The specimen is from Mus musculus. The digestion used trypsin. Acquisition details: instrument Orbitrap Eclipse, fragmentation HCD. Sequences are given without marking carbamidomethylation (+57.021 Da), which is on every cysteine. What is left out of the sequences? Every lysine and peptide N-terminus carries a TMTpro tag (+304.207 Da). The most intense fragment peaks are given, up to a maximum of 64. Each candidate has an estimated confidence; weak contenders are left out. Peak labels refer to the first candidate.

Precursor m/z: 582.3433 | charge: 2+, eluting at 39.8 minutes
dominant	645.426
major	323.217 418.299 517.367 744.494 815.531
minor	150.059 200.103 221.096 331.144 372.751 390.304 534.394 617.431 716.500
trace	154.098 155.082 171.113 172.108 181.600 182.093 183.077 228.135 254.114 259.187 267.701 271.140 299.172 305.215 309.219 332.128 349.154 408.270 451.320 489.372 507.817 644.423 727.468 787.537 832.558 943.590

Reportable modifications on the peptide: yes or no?
No, there is none to report.

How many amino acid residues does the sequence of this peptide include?
8 residues long.

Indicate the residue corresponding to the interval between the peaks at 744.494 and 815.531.
The gap equals 71.037 and corresponds to alanine (A), which has a residue mass of 71.037.

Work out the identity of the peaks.
150.059: y1 +M; 221.096: y2 +A; 349.154: y3 +Q; 418.299: b1 +I; 517.367: b2 +V; 645.426: b3 +Q; 744.494: b4 +V; 815.531: b5 +A; 943.590: b6 +Q; 331.144: y3-H2O; 332.128: y3-NH3; 727.468: b4-NH3; 390.304: a1; 489.372: a2; 617.431: a3; 716.500: a4; 787.537: a5; 171.113: VA internal; 172.108: AQ-CO internal; 200.103: AQ internal; 228.135: VQ internal; 271.140: AQA internal; 299.172: QVA internal; 305.215: tag ion

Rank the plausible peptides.
IVQVAQAM, probability 0.99

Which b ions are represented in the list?
b1, b2, b3, b4, b5 and b6.

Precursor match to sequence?
Since the calculated m/z is 582.3425, the error works out to +1.4 ppm.